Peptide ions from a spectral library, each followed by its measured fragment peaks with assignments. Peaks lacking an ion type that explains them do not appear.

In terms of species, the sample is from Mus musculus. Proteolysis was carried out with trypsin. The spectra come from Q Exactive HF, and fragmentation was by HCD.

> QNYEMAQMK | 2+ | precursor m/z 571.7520
{101.07, 316} "a1"
{102.06, 203} "imm. E"
{104.05, 200} "imm. M"
{129.10, 479} "y1-H2O"
{130.09, 232} "y1-NH3"
{136.08, 999} "imm. Y"
{147.11, 460} "y1"
{200.10, 169} "int. AQ"
{225.10, 185} "b2-H2O"
{226.08, 225} "b2-NH3"
{243.11, 128} "b2"
{278.15, 317} "y2"
{293.11, 89} "int. YE"
{331.15, 148} "int. MAQ"
{388.20, 80} "y3-H2O"
{389.14, 116} "b3-NH3"
{389.19, 132} "y3-NH3"
{477.25, 367} "y4"
{518.19, 144} "b4-NH3"
{562.74, 282} "p-H2O++"
{608.29, 504} "y5"
{648.24, 134} "b5-H2O"
{719.31, 184} "y6-H2O"
{737.33, 241} "y6"
{847.34, 152} "b7-H2O"
{900.38, 255} "y7"
Confidence: confident, 99%